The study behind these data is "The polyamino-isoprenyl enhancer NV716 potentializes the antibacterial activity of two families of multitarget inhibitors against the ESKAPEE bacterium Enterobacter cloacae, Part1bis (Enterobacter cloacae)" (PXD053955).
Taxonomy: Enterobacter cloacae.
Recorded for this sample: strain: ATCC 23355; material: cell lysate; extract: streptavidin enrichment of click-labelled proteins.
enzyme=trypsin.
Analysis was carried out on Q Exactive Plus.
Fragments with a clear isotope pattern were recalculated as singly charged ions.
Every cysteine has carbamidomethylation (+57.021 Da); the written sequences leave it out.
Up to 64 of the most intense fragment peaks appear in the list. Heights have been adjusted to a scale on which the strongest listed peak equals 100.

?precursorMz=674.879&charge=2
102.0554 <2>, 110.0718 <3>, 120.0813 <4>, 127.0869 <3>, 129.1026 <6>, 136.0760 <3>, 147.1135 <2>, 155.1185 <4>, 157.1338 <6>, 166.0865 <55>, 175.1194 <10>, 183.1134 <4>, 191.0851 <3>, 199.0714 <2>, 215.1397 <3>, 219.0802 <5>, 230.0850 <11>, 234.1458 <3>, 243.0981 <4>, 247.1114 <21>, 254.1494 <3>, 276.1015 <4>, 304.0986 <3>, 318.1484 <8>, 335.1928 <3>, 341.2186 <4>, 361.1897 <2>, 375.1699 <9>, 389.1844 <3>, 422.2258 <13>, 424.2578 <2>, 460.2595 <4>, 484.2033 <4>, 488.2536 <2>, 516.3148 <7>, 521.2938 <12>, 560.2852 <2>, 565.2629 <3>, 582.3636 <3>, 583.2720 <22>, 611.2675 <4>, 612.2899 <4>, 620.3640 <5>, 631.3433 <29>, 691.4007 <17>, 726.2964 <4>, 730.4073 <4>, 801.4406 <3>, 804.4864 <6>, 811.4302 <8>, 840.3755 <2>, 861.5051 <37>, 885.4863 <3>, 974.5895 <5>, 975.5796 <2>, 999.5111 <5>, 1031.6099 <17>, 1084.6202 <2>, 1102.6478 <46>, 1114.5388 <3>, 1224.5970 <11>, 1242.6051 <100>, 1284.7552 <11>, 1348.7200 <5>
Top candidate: VM(ox)AGLGIAVVSTSK [confident]
Molecular formula: C58H105N15O19S
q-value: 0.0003
Source protein: Small ribosomal subunit protein uS8 (rpsH, A0A267W860)
Organism: Enterobacter cloacae
Measured neutral mass: 1347.743 Da
Order not shown by the fragments: V1-M2
Matched peaks:
129.1026	y1-H2O
147.1135	y1
183.1134	b2-CH4SO
234.1458	y2
247.1114	b2
254.1494	b3-CH4SO
276.1015	int. M(ox)AG
318.1484	b3
335.1928	y3
341.2186	int. GLGI
375.1699	b4
389.1844	int. M(ox)AGL
422.2258	y4
424.2578	b5-CH4SO
460.2595	a5
488.2536	b5
516.3148	y11 2+
521.2938	y5
620.3640	y6
691.4007	y7
804.4864	y8
861.5051	y9
974.5895	y10
1031.6099	y11
1102.6478	y12